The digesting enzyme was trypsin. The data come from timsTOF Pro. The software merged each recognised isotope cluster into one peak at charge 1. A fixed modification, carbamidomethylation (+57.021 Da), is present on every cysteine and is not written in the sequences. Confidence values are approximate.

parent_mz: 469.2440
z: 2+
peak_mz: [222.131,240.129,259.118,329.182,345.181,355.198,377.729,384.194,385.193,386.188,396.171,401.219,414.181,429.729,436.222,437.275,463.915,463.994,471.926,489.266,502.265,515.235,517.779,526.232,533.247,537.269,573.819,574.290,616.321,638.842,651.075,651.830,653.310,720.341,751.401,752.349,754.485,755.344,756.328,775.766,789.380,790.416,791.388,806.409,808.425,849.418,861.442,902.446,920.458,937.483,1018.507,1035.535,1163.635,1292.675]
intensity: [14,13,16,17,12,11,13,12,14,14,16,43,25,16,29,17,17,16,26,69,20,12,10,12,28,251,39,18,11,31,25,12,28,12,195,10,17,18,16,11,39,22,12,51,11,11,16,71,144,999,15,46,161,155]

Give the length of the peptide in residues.
7 amino acid residues.

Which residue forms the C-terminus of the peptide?
Lysine, K.

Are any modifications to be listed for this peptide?
The answer is yes: hydroxyisobutyrylation on K2.

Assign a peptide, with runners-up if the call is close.
WK(hib)TMSAK
Certainty: probable, 90%
Other contenders: nothing close

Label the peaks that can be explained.
ion	m/z
prec	937.483
y5	537.269
y6	751.401
b2	401.219
y4	436.222
b3	502.265
b5	720.341
b2-NH3	384.194

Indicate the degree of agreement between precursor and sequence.
The theoretical value, m/z 469.2442, yields a relative error of -0.5 ppm.